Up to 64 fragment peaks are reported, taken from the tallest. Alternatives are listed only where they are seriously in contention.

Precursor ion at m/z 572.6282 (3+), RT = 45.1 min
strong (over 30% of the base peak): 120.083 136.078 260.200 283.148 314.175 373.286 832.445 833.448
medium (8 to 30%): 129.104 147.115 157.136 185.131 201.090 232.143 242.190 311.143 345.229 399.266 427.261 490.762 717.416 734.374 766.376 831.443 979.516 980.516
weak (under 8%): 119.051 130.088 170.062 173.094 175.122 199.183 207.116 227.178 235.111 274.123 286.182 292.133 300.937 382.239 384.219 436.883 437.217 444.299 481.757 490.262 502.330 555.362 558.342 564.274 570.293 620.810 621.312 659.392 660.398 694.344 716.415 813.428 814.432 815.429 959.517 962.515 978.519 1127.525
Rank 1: ALGSFLNSDKFNQM(+15.99)K
Certainty: highly likely
Elemental formula: C75H118N20O24S; Matched intensity: 16%; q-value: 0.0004; Neutral mass: 1714.863 Da
Labelled peaks: imm(F) (120.08); y_1-H2O (129.10); y_1-NH3 (130.09); y_1 (147.12); a_2 (157.14); b_2 (185.13); y_9(2+) (564.27); y_10(2+) (620.81); y_10(2+) 13C (621.31); y_11(2+) (694.34); y_13-CH4SO(2+) (734.37); y_13(2+) (766.38); y_9 (1127.53)

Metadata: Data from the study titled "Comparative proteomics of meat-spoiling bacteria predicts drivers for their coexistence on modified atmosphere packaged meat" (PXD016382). Sample details: material: bacterial cells; medium: meat simulation medium; time: exponential growth phase. The proteins had been digested by trypsin. MS/MS on Q Exactive HF-X, fragmentation by HCD.